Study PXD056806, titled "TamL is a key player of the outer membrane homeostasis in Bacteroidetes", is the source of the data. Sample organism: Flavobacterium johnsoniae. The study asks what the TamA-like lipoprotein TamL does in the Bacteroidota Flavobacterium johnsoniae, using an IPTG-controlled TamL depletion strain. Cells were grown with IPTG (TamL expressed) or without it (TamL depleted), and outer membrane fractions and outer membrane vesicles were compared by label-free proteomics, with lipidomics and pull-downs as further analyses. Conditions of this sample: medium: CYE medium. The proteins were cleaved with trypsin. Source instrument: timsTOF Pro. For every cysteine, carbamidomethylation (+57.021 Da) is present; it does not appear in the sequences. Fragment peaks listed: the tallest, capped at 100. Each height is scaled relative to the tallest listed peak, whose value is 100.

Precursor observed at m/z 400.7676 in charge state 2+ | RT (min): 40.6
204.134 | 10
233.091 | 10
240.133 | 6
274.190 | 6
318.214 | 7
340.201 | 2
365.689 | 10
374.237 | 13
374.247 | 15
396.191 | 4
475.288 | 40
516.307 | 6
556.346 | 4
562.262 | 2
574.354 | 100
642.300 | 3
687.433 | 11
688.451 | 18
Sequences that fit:
* LIVTGIGK: 99%
Elemental formula: C37H69N9O10
Theoretical neutral mass: 799.5167 Da
Mass error: +4.9 ppm
Intensity explained: 66%
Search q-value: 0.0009
Residues the ladder does not order: G5-I6, G7-K8
Fragment annotation:
y(2) 204.13
y(4) 374.24
y(5) 475.29
y(6)-H2O 556.35
y(6) 574.35
y(7) 687.43